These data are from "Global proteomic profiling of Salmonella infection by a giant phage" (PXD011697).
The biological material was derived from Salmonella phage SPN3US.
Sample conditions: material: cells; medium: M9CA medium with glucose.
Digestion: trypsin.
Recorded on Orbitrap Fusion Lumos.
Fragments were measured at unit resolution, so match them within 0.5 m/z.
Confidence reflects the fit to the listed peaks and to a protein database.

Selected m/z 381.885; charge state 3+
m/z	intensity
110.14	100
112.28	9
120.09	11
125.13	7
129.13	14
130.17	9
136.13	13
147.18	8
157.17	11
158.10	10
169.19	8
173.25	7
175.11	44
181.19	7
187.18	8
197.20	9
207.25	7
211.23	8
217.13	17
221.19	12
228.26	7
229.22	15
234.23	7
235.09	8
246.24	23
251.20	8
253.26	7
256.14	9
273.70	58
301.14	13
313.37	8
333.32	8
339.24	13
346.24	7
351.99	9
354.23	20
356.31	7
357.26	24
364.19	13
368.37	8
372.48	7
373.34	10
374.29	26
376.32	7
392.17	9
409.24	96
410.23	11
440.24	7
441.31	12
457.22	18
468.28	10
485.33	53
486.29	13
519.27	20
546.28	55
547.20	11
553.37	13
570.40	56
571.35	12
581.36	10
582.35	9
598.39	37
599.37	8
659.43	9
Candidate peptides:
1. RVTQLHYAR | very high, 99%
PTMs: none
Formula: C50H82N18O13
Calculated monoisotopic mass: 1142.6309 Da
Intensity explained: 54%
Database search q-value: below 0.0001
Measured neutral mass: 1142.633 Da
Order not shown by the fragments: R1-V2
Interpreted peaks: 110.14 is Imm-H, 136.13 is Imm-Y, 157.17 is y1-H2O, 175.11 is y1, 234.23 is b4-H2O²⁺, 246.24 is y2, 256.14 is b2, 273.70 is y4²⁺, 339.24 is b3-H2O, 357.26 is b3, 368.37 is b6²⁺, 392.17 is y3-NH3, 409.24 is y3, 410.23 is y3 isotope, 485.33 is b4 or b8²⁺, 546.28 is y4, 547.20 is y4 isotope, 598.39 is b5, 599.37 is b5 isotope, 659.43 is y5